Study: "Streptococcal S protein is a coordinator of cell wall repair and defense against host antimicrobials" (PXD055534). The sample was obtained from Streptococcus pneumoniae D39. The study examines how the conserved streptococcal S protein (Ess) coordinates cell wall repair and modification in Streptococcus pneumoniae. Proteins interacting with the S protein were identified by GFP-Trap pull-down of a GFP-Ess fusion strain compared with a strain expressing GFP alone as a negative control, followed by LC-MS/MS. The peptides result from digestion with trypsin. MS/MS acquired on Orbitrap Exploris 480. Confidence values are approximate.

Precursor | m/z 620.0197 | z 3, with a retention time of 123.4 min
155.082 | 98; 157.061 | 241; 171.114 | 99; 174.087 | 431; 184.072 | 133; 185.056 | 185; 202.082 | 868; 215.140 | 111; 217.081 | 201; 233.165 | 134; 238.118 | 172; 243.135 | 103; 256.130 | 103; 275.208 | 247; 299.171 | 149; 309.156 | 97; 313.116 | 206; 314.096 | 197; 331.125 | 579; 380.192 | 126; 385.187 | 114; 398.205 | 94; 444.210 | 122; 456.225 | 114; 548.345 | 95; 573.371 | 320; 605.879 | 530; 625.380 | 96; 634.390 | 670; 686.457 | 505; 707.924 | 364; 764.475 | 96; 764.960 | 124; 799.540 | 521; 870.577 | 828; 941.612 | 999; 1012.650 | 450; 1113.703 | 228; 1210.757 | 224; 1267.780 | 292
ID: NSELFGPTAAALINAIKK
ID confidence: secure
Elemental formula: C84H140N22O25; Calculated monoisotopic mass: 1857.0360 Da; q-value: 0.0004; Source protein: UPF0371 protein SPD_0310 (SPD_0310, Q04MC1); Protein positions: 374-391; Protein's organism: Streptococcus pneumoniae; Order not shown by the fragments: N1-S2, N14-I16
Peaks accounted for: int GP (155.082), a2+ (174.087), b2-H2O+ (184.072), b2-NH3+ (185.056), b2+ (202.082), int EL-CO (215.140), int SE (217.081), int GPT-H2O (238.118), int EL (243.135), int GPT (256.130), y2+ (275.208), int INA (299.171), b3-H2O+ (313.116), b3-NH3+ (314.096), b3+ (331.125), b4+ (444.210), y11-H2O++ (548.345), y5+ (573.371), y12++ (605.879), y13-H2O++ (625.380), y13++ (634.390), y6+ (686.457), y14++ (707.924), y7+ (799.540), y8+ (870.577), y9+ (941.612), y10+ (1012.650), y11+ (1113.703), y12+ (1210.757), y13+ (1267.780)